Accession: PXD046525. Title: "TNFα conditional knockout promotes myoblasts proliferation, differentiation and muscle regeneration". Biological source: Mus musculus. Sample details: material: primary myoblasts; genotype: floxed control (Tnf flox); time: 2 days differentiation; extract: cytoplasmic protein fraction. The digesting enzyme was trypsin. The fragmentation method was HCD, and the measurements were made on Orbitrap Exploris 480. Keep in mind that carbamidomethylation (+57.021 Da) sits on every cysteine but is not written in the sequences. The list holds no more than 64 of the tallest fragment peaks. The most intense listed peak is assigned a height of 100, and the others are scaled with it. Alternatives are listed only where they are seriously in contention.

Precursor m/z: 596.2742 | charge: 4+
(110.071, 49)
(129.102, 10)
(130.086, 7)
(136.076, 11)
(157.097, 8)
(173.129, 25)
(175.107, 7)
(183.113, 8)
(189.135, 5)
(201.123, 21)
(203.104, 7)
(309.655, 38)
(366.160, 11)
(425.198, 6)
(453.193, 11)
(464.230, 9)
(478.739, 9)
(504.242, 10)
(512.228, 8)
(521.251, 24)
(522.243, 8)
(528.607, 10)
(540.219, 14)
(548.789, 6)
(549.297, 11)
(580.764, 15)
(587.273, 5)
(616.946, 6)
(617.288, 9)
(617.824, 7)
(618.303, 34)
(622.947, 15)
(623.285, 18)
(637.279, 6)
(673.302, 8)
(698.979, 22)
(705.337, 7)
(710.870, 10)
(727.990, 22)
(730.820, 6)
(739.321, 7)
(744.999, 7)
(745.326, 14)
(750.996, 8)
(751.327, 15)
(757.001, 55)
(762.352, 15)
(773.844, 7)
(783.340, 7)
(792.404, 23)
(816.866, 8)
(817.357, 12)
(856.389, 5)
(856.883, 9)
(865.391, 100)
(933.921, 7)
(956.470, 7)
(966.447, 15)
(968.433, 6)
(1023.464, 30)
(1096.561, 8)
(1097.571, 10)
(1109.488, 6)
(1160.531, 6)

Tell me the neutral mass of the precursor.
First m/z − 1.00728, then × 4: 2381.068 Da.

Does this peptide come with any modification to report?
Yes, modified as follows: methylation on R24.

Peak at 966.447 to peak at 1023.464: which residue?
Observed difference: 57.017. Matching residue: glycine (G). Residue mass: 57.021.

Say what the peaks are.
189.135 y1, 464.230 y4, 521.251 y5, 618.303 y6, 309.655 y6^2, 705.337 y7, 762.352 y8, 966.447 y10, 1023.464 y11, 1160.531 y12, 580.764 y12^2, 673.302 y14^2, 816.866 y17^2, 865.391 y18^2, 933.921 y19^2, 622.947 y19^3, 698.979 y21^3, 727.990 y22^3, 757.001 y23^3, 201.123 b2, 745.326 y8-NH3, 856.389 y18-H2O^2, 856.883 y18-NH3^2, 183.113 b2-H2O, 173.129 a2, 366.160 internal PMH, 453.193 internal SPMH, 110.071 immonium H, 623.285 y19^3+i

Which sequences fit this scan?
ISSPMHPSAEGQHGGFGSPGGMSR(me)
How sure: very likely, 90%
Alternative assignments: none in contention

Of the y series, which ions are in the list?
y1, y4, y5, y6, y7, y8, y10, y11, y12, y14, y17, y18, y19, y21, y22 and y23.

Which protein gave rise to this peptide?
Transcription elongation factor SPT5 (Supt5h, O55201), residues 667 to 690.

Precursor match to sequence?
The deviation from the calculated m/z of 596.2733 is +1.5 ppm.